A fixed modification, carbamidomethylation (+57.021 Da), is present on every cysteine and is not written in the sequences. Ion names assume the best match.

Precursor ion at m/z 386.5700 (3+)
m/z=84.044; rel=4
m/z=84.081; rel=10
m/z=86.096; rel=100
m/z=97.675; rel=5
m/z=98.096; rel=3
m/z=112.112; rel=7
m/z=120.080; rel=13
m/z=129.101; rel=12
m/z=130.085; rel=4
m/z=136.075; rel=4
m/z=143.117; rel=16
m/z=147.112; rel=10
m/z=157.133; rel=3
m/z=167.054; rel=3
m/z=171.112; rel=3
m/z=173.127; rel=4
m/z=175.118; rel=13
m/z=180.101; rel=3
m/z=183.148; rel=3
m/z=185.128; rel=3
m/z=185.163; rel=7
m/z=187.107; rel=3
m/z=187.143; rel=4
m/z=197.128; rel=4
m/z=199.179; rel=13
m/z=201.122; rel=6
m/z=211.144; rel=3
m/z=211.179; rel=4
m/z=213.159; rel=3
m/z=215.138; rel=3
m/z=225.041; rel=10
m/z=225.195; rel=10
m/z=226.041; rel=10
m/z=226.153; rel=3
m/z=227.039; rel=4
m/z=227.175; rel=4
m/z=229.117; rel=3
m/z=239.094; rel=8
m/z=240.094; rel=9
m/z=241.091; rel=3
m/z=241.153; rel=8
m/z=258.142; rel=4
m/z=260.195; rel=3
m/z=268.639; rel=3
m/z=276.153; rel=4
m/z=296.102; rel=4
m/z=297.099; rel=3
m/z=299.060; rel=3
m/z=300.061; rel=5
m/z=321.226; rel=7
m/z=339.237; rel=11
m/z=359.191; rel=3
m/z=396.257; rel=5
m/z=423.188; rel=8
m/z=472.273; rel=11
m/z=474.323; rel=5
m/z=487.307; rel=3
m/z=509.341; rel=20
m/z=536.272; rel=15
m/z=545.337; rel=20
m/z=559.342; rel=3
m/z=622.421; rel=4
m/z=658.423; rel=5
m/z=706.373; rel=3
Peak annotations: {"y1": 147.112, "y2": 276.153, "y3": 423.188, "y4": 536.272, "y4++": 268.639, "y6": 706.373, "b2": 226.153, "b3": 339.237, "b5": 509.341, "b6": 622.421, "y1-H2O": 129.101, "y1-NH3": 130.085, "y2-H2O": 258.142, "y3-CH4SO": 359.191, "y4-CH4SO": 472.273, "b3-H2O": 321.226, "immonium K-NH3": 84.081, "immonium L/I": 86.096}
Best candidate: KPIIGILM[+15.9949]Q[+0.9840]K, probability 0.99
Molecular formula: C53H96N12O14S | Theoretical neutral mass: 1156.6890 Da | Mass error: -0.7 ppm | Source protein: Gamma-glutamyl hydrolase (GGH, Q92820) | Position in protein: 33-42 | Protein's organism: Homo sapiens | Stretches of unproven order: K1-P2

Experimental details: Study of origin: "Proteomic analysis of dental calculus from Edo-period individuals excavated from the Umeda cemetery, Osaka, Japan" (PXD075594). The sample was taken from Homo sapiens. Recorded for this sample: material: dental calculus (archaeological). Protease used: trypsin. MS instrument: Q Exactive Plus | fragmentation: HCD.